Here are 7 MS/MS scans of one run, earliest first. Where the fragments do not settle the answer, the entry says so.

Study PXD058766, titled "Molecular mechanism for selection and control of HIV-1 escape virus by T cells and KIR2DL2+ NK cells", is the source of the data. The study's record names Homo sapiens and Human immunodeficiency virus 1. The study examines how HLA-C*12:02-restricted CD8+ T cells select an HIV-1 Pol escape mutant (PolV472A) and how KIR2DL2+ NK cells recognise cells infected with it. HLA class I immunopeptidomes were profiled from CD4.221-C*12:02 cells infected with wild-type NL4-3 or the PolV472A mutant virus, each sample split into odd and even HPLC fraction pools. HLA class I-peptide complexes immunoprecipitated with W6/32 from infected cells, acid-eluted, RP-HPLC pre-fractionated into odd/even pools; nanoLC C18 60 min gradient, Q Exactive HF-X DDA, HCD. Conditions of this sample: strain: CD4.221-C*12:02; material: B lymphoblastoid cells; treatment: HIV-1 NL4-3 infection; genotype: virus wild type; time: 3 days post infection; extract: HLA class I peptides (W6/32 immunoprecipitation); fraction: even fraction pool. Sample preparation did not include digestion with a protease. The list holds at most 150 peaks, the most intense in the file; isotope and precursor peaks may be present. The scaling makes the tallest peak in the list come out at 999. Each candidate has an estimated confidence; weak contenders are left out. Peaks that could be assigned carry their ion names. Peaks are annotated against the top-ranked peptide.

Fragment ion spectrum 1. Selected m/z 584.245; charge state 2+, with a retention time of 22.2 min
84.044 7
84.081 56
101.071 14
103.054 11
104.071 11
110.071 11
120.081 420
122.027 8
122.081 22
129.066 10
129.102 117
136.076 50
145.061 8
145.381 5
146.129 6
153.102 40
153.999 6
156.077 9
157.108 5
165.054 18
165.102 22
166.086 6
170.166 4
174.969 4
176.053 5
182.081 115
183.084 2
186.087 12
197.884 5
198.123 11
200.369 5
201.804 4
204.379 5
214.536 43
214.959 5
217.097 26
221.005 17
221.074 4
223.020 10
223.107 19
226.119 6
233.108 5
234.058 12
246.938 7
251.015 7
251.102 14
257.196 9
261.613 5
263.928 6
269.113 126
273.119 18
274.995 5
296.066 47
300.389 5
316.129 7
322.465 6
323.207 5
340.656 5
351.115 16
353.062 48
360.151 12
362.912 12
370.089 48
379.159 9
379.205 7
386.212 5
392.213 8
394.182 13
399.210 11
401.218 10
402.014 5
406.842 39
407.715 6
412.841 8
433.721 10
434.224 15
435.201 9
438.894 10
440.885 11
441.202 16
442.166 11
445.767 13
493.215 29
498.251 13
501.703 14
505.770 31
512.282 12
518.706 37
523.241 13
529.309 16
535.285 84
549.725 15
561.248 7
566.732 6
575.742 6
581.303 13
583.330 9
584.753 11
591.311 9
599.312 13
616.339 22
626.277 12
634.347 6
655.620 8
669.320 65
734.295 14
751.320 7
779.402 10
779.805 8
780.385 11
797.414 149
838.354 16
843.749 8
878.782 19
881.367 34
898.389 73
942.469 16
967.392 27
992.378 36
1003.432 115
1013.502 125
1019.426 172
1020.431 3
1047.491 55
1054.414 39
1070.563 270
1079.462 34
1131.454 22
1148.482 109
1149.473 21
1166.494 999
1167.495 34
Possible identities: no peptide assigned

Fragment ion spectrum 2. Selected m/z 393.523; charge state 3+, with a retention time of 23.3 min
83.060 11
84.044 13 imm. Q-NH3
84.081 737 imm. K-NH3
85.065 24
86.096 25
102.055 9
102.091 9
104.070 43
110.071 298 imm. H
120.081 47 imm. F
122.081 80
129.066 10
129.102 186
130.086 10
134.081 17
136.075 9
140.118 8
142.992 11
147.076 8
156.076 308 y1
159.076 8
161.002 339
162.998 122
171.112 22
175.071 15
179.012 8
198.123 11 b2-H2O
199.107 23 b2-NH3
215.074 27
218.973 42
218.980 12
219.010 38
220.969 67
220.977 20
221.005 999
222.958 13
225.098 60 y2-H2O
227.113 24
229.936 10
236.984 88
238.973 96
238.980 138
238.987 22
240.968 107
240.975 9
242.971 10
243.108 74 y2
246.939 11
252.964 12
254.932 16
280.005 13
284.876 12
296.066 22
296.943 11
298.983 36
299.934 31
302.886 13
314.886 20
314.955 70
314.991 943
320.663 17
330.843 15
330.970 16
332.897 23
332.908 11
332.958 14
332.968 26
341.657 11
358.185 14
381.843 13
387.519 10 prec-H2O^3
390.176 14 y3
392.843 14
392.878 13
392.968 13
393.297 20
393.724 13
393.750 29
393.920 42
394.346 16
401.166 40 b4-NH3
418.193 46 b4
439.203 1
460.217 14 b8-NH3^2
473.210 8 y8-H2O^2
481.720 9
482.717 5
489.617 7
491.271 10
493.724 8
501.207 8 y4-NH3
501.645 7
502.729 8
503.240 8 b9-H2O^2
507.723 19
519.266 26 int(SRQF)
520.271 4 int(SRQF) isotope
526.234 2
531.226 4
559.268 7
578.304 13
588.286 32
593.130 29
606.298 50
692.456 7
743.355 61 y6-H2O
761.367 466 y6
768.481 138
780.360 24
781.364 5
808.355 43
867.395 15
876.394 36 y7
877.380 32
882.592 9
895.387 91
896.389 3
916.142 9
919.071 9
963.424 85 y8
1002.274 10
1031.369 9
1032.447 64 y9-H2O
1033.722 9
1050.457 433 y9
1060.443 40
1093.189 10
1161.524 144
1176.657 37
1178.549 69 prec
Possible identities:
1. KSSDSRQFSH, high, 99%
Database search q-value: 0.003
Residues the ladder does not order: S5-Q7

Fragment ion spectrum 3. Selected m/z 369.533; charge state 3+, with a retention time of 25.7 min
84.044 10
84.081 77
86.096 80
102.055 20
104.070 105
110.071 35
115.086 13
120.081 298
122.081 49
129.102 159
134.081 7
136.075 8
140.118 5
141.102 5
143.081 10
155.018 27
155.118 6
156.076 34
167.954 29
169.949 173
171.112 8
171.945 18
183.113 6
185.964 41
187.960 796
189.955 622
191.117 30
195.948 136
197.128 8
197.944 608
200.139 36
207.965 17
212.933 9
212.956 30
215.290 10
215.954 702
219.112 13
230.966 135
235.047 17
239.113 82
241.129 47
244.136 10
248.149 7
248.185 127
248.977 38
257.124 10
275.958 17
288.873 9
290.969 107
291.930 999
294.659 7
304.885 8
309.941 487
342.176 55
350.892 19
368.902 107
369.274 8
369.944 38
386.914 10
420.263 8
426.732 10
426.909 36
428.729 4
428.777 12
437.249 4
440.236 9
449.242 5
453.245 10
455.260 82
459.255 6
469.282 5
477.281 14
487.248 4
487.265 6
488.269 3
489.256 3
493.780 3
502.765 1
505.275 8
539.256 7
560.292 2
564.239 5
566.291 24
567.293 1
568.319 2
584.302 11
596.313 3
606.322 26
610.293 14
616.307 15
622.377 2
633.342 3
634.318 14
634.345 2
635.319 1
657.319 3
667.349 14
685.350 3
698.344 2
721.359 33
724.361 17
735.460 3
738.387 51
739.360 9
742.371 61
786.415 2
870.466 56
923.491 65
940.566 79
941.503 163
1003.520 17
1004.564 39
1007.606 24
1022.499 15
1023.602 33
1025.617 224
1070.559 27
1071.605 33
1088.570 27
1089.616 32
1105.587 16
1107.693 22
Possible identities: no peptide assigned

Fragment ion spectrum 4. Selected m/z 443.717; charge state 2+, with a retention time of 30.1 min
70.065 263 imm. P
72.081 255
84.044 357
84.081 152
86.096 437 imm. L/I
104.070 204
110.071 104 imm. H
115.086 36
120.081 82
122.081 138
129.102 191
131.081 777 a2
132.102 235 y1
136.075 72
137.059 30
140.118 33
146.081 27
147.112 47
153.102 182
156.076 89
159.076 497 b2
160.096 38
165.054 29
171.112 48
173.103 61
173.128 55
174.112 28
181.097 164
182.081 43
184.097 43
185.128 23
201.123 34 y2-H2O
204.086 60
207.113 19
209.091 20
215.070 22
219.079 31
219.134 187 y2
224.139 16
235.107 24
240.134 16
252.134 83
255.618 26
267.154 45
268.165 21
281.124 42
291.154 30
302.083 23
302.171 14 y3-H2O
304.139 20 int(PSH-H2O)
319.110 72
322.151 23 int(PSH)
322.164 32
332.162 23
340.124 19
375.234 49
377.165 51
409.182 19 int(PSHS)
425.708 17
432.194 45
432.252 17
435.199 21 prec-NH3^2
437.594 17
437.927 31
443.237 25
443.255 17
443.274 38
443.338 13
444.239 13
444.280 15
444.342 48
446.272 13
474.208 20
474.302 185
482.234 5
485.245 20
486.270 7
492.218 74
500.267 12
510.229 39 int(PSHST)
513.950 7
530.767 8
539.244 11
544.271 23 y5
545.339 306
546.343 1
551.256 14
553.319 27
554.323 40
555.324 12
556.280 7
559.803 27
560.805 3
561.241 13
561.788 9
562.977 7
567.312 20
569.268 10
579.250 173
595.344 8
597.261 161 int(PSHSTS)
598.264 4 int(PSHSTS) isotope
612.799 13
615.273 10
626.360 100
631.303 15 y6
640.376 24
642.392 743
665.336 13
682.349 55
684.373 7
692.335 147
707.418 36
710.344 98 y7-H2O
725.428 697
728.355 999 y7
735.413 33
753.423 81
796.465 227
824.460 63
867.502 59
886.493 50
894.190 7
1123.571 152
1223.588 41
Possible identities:
1. SAPSHSTSL, fairly high, 85%
2. other, very low, 15%
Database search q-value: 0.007
Residues the ladder does not order: S1-A2, H5-T7

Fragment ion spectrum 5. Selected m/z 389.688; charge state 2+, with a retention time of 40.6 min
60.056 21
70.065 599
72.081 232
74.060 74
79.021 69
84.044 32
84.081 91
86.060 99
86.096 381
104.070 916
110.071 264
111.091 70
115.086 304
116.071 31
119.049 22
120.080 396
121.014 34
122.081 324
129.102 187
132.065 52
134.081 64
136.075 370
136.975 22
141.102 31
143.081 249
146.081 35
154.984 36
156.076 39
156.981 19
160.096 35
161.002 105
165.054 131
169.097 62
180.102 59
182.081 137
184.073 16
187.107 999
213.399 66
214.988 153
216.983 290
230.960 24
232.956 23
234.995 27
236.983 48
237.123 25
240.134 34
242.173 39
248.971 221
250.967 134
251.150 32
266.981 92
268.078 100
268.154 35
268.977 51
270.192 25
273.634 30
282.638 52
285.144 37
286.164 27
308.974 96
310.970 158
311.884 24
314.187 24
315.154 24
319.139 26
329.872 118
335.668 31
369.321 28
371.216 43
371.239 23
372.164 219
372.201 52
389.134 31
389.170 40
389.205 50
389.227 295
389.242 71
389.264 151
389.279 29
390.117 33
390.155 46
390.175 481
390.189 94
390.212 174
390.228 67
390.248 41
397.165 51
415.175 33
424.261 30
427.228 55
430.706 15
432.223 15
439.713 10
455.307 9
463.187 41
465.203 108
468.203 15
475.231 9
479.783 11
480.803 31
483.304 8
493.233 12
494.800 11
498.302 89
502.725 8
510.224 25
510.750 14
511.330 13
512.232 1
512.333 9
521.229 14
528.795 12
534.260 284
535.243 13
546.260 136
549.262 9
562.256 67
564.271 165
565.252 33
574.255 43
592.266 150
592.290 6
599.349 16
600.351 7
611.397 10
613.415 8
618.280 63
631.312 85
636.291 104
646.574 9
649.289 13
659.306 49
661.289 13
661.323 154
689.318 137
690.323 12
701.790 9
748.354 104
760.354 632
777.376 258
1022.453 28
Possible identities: no peptide assigned

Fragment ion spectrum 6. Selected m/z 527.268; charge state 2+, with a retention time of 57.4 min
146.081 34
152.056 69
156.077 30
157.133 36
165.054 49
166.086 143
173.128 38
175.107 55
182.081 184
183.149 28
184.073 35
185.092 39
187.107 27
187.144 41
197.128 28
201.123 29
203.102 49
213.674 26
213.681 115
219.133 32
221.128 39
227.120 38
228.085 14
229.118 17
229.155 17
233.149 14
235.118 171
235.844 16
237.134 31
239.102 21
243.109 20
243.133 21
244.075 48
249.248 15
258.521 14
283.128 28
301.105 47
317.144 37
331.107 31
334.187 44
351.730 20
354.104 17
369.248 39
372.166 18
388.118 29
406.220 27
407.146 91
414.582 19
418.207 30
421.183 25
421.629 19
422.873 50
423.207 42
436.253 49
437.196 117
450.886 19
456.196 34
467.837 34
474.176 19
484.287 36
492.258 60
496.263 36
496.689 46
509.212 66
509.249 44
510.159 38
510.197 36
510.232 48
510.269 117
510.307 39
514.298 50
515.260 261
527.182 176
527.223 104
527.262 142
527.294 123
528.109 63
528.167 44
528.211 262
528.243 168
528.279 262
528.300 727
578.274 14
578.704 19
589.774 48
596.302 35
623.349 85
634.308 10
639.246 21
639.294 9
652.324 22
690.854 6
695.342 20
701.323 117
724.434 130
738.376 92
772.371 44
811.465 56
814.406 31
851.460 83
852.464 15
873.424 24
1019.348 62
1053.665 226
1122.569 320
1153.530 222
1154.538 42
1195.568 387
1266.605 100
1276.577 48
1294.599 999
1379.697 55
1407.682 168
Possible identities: unidentified

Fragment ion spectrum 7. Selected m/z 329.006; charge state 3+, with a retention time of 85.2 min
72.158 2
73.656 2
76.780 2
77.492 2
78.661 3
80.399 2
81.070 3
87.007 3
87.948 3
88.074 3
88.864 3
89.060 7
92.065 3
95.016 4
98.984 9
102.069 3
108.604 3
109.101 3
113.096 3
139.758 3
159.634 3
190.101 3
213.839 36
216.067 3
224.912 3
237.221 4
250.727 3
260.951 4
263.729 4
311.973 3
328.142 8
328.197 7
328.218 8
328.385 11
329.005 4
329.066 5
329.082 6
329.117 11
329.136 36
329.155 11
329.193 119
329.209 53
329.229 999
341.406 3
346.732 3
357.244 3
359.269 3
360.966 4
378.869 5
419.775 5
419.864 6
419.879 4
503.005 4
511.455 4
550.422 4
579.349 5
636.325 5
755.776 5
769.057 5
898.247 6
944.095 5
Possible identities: no peptide assigned